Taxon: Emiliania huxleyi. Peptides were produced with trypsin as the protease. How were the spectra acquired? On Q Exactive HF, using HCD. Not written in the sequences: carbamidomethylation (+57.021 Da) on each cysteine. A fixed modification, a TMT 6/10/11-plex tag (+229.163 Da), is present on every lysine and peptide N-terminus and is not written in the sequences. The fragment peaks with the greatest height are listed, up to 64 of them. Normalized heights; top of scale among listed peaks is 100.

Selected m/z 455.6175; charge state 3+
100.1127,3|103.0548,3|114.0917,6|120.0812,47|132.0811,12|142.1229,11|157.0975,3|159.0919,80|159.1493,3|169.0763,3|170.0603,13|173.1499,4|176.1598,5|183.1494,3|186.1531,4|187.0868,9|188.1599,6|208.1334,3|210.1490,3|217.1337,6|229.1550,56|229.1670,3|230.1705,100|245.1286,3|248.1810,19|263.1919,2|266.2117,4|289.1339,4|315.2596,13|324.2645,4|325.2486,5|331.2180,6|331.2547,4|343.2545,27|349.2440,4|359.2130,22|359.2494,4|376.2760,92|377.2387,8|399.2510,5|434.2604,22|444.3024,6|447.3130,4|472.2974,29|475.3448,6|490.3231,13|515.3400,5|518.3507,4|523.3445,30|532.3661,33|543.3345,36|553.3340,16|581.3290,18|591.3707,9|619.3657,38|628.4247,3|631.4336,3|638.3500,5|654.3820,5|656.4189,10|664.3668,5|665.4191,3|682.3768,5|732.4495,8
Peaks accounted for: 376.2760 y_1 +K | 523.3445 y_2 +F | 359.2130 b_1 +E | 472.2974 b_2 +I | 543.3345 b_3 +A | 656.4189 b_4 +L | 359.2494 y_1-NH3 | 331.2180 a_1 | 444.3024 a_2 | 515.3400 a_3 | 628.4247 a_4 | 120.0812 Imm-F | 159.0919 Imm-W | 230.1705 whole tag
Putative IDs: {"EIALWFK": 0.98}
Modifications: only the fixed ones
Explained intensity: 51%
Cleavages seen: 6 of 6
Protein match: nucleoside-diphosphate kinase (EMIHUDRAFT_60978, R1G1W3)
Location: 128-134
Neutral mass: 1363.831 Da
Residues whose order the peaks leave open: none
Further peaks fit a co-eluting peptide: IFELVGVK/3 at m/z 454.96, with 475.3448 y_2 | 490.3231 b_2 | 532.3661 y_3 | 619.3657 b_3 | 631.4336 y_4 | 732.4495 b_4